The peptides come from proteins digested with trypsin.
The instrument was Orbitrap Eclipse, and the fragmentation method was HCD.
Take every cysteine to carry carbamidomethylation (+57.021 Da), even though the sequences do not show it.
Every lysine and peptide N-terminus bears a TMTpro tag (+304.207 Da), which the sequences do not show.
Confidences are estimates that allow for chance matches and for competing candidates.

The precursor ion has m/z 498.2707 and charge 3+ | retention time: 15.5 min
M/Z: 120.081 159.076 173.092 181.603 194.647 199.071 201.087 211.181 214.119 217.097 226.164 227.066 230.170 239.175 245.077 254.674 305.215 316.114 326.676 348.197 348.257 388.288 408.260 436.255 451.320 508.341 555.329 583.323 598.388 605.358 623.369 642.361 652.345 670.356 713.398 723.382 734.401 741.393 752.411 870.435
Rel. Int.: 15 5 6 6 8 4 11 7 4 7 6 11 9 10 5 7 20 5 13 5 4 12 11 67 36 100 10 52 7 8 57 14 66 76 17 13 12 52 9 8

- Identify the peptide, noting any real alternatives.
  MFSAEN(deam)GK (high)

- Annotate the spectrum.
  451.320 is y1 | 226.164 is y1^2 | 508.341 is y2 | 254.674 is y2^2 | 623.369 is y3 | 752.411 is y4 | 436.255 is b1 | 583.323 is b2 | 670.356 is b3 | 741.393 is b4 | 870.435 is b5 | 605.358 is y3-H2O | 734.401 is y4-H2O | 652.345 is b3-H2O | 723.382 is b4-H2O | 408.260 is a1 | 555.329 is a2 | 642.361 is a3 | 713.398 is a4 | 159.076 is int. SA | 173.092 is int. AE-CO | 201.087 is int. AE | 227.066 is int. EN(deam)-H2O | 245.077 is int. EN(deam) | 316.114 is int. AEN(deam) | 120.081 is imm F | 305.215 is whole tag

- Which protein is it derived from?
  Transaldolase (Taldo1, Q93092), residues 330 to 337.